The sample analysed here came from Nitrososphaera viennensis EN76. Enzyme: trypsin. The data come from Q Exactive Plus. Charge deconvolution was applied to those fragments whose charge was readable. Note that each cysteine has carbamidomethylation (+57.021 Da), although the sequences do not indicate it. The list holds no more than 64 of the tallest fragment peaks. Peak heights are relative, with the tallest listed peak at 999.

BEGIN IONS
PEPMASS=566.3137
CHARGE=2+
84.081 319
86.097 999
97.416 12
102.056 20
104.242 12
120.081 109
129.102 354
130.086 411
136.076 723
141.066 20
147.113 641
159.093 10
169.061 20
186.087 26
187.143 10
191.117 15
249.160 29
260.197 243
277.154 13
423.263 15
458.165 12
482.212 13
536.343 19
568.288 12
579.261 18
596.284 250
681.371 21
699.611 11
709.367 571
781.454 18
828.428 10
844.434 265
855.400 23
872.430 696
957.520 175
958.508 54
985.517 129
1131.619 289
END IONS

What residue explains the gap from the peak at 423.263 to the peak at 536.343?
The interval measures 113.080 and matches leucine or isoleucine (L/I), residue mass 113.084.

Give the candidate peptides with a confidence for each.
RYFELYIK 0.99

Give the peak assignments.
86.10 immonium L/I; 136.08 immonium Y; 872.43 b6+; 147.11 y1+; 709.37 b5+; 130.09 y1-NH3+; 129.10 y1-H2O+; 84.08 immonium K-NH3; 1131.62 precursor+; 844.43 a6+; 596.28 b4+; 260.20 y2+; 957.52 a7+; 985.52 b7+; 120.08 immonium F; 249.16 int LY-CO; 855.40 b6-NH3+; 681.37 a5+; 102.06 immonium E; 536.34 y4+; 579.26 b4-NH3+; 423.26 y3+; 277.15 int LY; 568.29 a4+

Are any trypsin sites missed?
The peptide has 1, after R1.

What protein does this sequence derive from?
ferredoxin--NADP(+) reductase (NVIE_017400, A0A060HS70), residues 70 to 77.

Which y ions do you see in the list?
y1, y2, y3 and y4.

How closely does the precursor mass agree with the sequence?
The calculated value is m/z 566.3135, and the resulting error is +0.4 ppm.